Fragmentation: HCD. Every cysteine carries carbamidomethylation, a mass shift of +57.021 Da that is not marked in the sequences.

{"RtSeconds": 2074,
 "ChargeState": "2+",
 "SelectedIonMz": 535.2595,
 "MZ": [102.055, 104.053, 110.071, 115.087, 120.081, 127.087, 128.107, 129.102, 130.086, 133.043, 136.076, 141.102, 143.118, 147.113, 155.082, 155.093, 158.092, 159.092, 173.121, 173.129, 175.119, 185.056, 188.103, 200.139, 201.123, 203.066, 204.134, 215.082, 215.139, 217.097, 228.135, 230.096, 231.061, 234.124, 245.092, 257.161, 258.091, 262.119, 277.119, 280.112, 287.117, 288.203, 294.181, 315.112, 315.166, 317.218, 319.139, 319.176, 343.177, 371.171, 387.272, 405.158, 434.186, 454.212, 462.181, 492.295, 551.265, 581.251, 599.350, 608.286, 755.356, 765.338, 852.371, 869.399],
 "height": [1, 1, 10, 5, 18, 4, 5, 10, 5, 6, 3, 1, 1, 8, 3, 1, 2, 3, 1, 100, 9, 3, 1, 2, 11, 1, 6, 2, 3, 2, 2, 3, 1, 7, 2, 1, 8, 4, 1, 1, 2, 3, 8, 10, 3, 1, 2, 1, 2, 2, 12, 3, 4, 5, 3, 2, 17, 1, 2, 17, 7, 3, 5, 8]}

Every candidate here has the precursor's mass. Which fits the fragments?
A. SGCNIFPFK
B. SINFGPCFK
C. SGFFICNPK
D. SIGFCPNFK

SINFGPCFK, listed as B. Matching the b and y ions to the spectrum gives 2 for A, 9 for B, 1 for C and 4 for D.

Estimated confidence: 0.99
Annotation:
  120.081 immonium F
  127.087 int GP-28
  129.102 y1-18
  130.086 y1-17
  133.043 immonium C(cam)
  147.113 y1
  155.082 int GP
  173.129 a2
  200.139 int IN-28
  201.123 b2
  228.135 int IN
  230.096 int PC-28
  234.124 int NF-28
  258.091 int PC
  262.119 int NF
  294.181 y2
  315.112 int GPC
  315.166 b3
  319.139 int NFG
  405.158 int PCF
  454.212 y3
  462.181 int FGPC
  551.265 y4
  608.286 y5
  755.356 y6
  852.371 y7-17
  869.399 y7